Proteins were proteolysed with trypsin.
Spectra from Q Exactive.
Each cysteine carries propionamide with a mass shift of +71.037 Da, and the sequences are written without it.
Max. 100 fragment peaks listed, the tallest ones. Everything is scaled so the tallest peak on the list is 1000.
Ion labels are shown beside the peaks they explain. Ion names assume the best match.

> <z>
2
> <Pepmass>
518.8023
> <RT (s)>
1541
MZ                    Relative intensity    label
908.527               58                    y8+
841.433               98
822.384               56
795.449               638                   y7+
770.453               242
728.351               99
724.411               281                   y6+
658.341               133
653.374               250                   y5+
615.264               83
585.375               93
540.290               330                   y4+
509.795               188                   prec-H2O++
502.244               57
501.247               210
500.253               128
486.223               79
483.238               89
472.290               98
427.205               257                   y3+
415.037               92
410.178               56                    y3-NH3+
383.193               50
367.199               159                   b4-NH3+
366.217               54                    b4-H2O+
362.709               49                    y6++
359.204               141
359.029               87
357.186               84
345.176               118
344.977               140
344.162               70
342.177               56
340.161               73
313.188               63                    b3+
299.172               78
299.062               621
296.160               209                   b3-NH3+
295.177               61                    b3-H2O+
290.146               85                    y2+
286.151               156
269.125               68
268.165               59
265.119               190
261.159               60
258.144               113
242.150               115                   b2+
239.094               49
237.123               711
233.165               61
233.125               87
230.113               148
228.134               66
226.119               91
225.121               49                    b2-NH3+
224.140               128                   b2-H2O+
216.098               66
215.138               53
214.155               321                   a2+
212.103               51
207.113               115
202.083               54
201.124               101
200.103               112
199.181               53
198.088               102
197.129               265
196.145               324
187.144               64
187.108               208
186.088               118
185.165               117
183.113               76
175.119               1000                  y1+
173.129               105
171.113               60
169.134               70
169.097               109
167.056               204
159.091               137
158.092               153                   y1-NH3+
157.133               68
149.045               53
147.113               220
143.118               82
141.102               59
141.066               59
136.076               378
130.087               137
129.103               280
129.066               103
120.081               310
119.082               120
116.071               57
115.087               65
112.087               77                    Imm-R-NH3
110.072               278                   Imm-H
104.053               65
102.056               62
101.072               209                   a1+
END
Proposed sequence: QLAALLHDR
Estimated confidence: very high
Monoisotopic mass: 1035.5825 Da; Backbone bonds with an ion: 8 of 8; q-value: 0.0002; Neutral mass: 1035.590 Da; Residues whose order the peaks leave open: none